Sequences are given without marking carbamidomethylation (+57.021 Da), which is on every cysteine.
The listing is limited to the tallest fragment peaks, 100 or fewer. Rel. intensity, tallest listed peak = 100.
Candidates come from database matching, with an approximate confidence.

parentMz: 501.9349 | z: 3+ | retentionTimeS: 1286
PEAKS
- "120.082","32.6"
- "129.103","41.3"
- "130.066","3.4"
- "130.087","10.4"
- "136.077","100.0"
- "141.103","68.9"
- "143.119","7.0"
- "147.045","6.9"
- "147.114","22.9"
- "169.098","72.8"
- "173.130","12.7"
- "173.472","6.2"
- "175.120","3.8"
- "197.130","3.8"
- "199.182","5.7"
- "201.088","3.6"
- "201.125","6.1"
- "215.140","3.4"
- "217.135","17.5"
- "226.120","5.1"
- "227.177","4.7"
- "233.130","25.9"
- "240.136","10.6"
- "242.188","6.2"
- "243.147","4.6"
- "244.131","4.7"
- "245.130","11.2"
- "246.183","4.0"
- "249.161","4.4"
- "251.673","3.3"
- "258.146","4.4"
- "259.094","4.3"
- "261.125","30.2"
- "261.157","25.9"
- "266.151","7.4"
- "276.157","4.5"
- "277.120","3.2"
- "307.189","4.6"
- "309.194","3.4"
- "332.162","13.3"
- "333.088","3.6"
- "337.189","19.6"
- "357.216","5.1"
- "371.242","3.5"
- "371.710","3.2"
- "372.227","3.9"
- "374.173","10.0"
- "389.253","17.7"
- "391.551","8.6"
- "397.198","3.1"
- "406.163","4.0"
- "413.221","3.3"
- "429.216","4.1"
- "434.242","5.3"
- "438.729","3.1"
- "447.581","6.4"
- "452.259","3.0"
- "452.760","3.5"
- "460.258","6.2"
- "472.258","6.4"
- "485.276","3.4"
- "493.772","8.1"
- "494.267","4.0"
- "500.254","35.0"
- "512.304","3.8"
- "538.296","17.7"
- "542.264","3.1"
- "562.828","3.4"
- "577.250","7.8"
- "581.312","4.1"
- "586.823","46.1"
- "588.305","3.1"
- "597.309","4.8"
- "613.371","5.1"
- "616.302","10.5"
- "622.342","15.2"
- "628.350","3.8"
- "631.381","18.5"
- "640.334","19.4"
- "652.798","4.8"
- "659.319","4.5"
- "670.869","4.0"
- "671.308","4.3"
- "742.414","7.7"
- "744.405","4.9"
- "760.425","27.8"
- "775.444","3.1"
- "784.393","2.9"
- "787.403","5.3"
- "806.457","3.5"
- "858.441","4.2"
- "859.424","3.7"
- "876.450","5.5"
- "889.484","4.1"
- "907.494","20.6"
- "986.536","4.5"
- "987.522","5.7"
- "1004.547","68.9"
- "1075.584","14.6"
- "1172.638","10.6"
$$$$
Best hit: YPAPAPFEEIKNK (very high, 99%)
Elemental formula: C71H106N16O20 | Intensity explained: 83% | Cleavages seen: 12 of 12 | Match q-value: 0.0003 | Species: Kuenenia stuttgartiensis | Observed mass: 1502.783 Da
Peaks accounted for: 120.082 Imm-F, 129.103 y1-H2O+, 130.087 y1-NH3+, 136.077 Imm-Y, 141.103 internal PA-CO, 147.114 y1+, 169.098 internal PA, 217.135 internal PF-CO, 233.130 a2+, 240.136 internal APA, 242.188 internal IK, 243.147 y2-H2O+, 244.131 y2-NH3+, 245.130 internal PF, 251.673 y4++, 259.094 internal EE, 261.125 b2+, 261.157 y2+, 266.151 internal PAP, 277.120 internal FE, 307.189 y5-H2O++, 332.162 b3+, 337.189 internal PAPA, 371.242 y3-H2O+, 371.710 y6-H2O++, 372.227 y3-NH3+, 374.173 internal PFE, 389.253 y3+, 391.551 y10+++, 406.163 internal FEE, 413.221 internal PAPF, 429.216 b4+, 434.242 internal PAPAP, 447.581 y12+++, 472.258 a5+, 485.276 internal EIKN, 493.772 y8-H2O++, 494.267 y8-NH3++, 500.254 b5+, 538.296 y9++, 542.264 internal PAPFE, 581.312 internal PAPAPF, 586.823 y10++, 597.309 b6+, 613.371 y5-H2O+, 616.302 internal PFEEI, 622.342 y11++, 631.381 y5+, 670.869 y12++, 671.308 internal PAPFEE, 742.414 y6-H2O+, 760.425 y6+, 889.484 y7-H2O+, 907.494 y7+, 986.536 y8-H2O+, 987.522 y8-NH3+, 1004.547 y8+, 1075.584 y9+, 1172.638 y10+

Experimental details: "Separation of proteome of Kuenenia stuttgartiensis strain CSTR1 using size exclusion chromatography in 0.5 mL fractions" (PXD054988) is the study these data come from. Organism: Candidatus Kuenenia stuttgartensis. Conditions of this sample: run type: fraction series; strain: CSTR1; material: cell extract; extract: size exclusion fraction F3 (0.5 mL); fraction: F3. Digestion was done with trypsin. Fragmentation was carried out by HCD, with Orbitrap Fusion as the instrument.